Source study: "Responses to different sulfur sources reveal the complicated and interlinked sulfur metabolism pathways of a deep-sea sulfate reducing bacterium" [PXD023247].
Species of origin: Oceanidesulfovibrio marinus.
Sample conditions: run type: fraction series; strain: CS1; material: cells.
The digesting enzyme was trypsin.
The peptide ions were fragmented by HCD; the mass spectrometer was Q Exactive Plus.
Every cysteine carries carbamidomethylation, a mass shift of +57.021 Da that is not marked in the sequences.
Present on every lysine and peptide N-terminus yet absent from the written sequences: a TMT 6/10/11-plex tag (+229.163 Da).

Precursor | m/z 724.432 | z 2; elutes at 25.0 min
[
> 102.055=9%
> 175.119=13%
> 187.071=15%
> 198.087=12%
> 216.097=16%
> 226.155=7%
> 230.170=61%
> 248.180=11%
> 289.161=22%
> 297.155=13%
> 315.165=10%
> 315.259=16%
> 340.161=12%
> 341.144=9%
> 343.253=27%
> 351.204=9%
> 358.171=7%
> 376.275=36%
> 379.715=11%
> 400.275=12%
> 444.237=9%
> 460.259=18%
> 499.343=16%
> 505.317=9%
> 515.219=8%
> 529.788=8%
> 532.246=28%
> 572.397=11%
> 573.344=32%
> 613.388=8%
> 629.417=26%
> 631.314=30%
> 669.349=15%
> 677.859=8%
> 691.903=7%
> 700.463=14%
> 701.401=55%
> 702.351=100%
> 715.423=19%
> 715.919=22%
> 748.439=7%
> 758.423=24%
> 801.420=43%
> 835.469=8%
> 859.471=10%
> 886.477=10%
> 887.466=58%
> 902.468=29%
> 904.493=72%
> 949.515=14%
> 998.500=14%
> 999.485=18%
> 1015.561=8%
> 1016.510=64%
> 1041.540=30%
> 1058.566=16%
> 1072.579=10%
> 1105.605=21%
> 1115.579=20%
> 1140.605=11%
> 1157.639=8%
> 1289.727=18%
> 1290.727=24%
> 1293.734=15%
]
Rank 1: IGVNSGSVEK (0.99)
Formula: C57[13C]8H112N14[15N]2O20
Theoretical neutral mass: 1446.8448 Da
Share of listed intensity explained: 22%
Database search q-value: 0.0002
Protein: 4-hydroxy-3-methylbut-2-en-1-yl diphosphate synthase (flavodoxin) (ispG, A0A6M4XEH2)
Protein positions: 134-143
Protein's organism: Oceanidesulfovibrio marinus
Observed mass: 1446.849 Da
Marked peaks:
  376.28 y1+ +K
  505.32 y2+ +E
  748.44 y5+ +GSV
  835.47 y6+ +S
  949.52 y7+ +N
  1105.61 y9+ +GV
  343.25 b1+ +I
  400.28 b2+ +G
  499.34 b3+ +V
  613.39 b4+ +N
  1072.58 b9+
  315.26 a1+
  715.42 parent-H2O++
  715.92 parent-NH3++
  102.06 imm E
  230.17 cleaved tag